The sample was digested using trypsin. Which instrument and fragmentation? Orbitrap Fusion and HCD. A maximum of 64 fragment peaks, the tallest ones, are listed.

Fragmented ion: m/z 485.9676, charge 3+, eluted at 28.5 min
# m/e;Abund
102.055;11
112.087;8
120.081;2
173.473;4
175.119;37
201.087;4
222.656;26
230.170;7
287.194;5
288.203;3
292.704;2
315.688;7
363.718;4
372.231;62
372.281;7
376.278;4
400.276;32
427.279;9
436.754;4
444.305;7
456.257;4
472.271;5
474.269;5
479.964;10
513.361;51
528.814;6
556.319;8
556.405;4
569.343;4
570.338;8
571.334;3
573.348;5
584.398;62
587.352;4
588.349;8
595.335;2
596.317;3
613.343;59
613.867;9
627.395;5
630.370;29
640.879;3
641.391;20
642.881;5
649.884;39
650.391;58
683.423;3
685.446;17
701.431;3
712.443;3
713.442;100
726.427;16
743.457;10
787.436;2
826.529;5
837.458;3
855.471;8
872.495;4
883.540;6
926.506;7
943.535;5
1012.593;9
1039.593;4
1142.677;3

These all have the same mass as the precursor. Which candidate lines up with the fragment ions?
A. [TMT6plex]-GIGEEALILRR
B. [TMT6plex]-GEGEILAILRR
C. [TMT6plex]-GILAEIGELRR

C, [TMT6plex]-GILAEIGELRR. b and y ions matched in the spectrum: 8 for A, 6 for B and 22 for C.

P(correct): 99%
What each peak is: {"immonium E": 102.055, "immonium R-NH3": 112.087, "y1": 175.119, "internal-AE": 201.087, "y3++": 222.656, "whole tag": 230.170, "b1": 287.194, "y5++": 315.688, "y6-NH3++": 363.718, "y6++": 372.231, "a2": 372.281, "b2": 400.276, "y3-NH3": 427.279, "y7++": 436.754, "y3": 444.305, "internal-GELR": 456.257, "y8++": 472.271, "p-H2O+++": 479.964, "b3": 513.361, "y9++": 528.814, "y4-NH3": 556.319, "a4": 556.405, "y4": 573.348, "b4": 584.398, "y5-NH3": 613.343, "y5": 630.370, "b10++": 641.391, "a5": 685.446, "b5": 713.442, "y6-NH3": 726.427, "y6": 743.457, "b6": 826.529, "y7-NH3": 855.471, "y7": 872.495, "b7": 883.540, "y8-NH3": 926.506, "y8": 943.535, "b8": 1012.593, "y9-NH3": 1039.593}